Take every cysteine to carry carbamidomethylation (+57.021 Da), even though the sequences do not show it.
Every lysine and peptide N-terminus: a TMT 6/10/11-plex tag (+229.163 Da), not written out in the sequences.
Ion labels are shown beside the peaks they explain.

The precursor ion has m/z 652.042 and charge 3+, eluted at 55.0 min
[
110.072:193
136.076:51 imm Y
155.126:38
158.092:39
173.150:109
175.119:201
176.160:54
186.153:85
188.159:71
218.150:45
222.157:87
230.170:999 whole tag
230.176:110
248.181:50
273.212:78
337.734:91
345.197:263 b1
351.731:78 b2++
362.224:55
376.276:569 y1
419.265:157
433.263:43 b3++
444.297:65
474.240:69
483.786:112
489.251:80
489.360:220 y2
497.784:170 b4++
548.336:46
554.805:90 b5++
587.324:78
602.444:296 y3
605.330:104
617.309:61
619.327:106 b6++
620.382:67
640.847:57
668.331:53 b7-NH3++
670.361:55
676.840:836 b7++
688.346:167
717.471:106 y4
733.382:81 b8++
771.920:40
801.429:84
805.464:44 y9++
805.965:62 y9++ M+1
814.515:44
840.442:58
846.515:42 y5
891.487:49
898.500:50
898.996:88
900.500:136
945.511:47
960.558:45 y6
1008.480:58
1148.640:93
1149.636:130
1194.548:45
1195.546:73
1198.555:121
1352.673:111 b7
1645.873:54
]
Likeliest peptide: DKYENEDLIK (very strong, 99%)
Mods: only the fixed ones
Molecular formula: C79[13C]12H147N16[15N]3O27
Source protein: Coiled-coil domain-containing protein 25 (CCDC25, Q86WR0)
Taxon: Homo sapiens

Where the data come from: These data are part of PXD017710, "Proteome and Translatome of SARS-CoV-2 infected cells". The biological source of the sample is Homo sapiens. Conditions of this sample: run type: fraction series; material: cells; fraction: 3. Proteins were proteolysed with trypsin. Instrument and fragmentation method: Q Exactive HF, HCD.